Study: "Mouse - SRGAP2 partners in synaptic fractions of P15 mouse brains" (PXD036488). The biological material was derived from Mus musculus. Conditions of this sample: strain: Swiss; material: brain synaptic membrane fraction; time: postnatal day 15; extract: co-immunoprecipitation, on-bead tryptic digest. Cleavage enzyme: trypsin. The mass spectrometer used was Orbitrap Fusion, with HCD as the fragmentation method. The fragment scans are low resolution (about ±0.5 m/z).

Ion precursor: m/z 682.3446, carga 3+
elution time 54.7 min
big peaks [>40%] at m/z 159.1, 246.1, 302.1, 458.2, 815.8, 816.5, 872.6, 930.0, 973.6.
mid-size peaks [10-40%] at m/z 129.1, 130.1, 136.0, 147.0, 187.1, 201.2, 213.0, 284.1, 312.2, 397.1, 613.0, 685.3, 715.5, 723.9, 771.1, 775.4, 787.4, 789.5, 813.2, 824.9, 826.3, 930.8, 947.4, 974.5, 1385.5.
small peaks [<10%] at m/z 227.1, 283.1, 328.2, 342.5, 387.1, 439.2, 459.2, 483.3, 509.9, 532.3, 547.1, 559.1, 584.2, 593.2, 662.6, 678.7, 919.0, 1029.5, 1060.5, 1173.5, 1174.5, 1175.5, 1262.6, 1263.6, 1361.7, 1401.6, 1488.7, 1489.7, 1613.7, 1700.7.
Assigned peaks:
147.0  y1 +K
246.1  y2 +V
458.2  y4 +PD
1029.5  y9
593.2  y10^2 +R
723.9  y12^2 +FI
787.4  y13^2 +Q
815.8  y14^2 +G
872.6  y15^2 +L
930.0  y16^2 +D
973.6  y17^2 +S
187.1  b2 +VS
302.1  b3 +D
1361.7  b12
129.1  y1-H2O
584.2  y10-H2O^2
1613.7  y14-NH3
284.1  b3-H2O
397.1  b4-H2O
159.1  a2
387.1  a4
459.2  y4 M+1
Candidate peptides:
1. VSDLGQFIRESEPEPDVK, probability 99%
Modifications: none
Formula: C89H141N23O32
Theoretical neutral mass: 2044.0113 Da
Mass error: +0.3 ppm
Matched intensity: 58%
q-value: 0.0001
Organism: Mus musculus
Neutral mass: 2044.012 Da
Order not shown by the fragments: F7-I8, E10-E12, P13-E14, P15-D16